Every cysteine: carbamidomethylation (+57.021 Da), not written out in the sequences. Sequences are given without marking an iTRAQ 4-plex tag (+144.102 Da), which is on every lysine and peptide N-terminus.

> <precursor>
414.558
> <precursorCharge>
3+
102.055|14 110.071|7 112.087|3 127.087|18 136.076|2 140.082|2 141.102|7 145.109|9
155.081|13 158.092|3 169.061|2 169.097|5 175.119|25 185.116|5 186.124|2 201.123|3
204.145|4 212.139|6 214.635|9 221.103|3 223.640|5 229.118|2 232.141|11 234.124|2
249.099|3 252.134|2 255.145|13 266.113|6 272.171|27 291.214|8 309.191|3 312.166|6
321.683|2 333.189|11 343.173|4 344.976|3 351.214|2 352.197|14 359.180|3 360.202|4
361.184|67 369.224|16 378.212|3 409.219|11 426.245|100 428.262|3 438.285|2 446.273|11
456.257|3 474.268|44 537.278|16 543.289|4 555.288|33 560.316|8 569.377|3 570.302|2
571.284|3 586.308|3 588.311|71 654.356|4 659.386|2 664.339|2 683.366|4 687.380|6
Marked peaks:
mz,ion
102.06,immonium E
112.09,immonium R-NH3
127.09,internal GP-CO
145.11,cleaved tag
155.08,internal GP
158.09,y1-NH3
175.12,y1
185.12,y3(2+)
201.12,internal VE-CO
204.15,a1
229.12,internal VE
232.14,b1
252.13,internal GPP
255.15,y2-NH3
272.17,y2
333.19,a2
343.17,b2-H2O
351.21,y3-H2O
352.20,y3-NH3
361.18,b2
369.22,y3
409.22,y4-NH3
426.25,y4
446.27,a3
456.26,b3-H2O
474.27,b3
537.28,y5-H2O
555.29,y5
560.32,a4
570.30,b4-H2O
571.28,b4-NH3
588.31,b4
654.36,y6
659.39,a5
687.38,b5
Possible peptides:
  SEINVEGPPR (prob. 99%)
Theoretical neutral mass: 1240.6534 Da
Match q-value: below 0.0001
Protein: Basigin (Bsg, P18572)
Taxon: Mus musculus
Residues the ladder does not order: none

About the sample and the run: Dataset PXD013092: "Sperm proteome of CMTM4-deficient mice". Biological source: Mus musculus. Recorded for this sample: material: sperm; itraq mix: Cmtm4 knockout and wild type. The peptides result from digestion with trypsin. These spectra were measured on Q Exactive.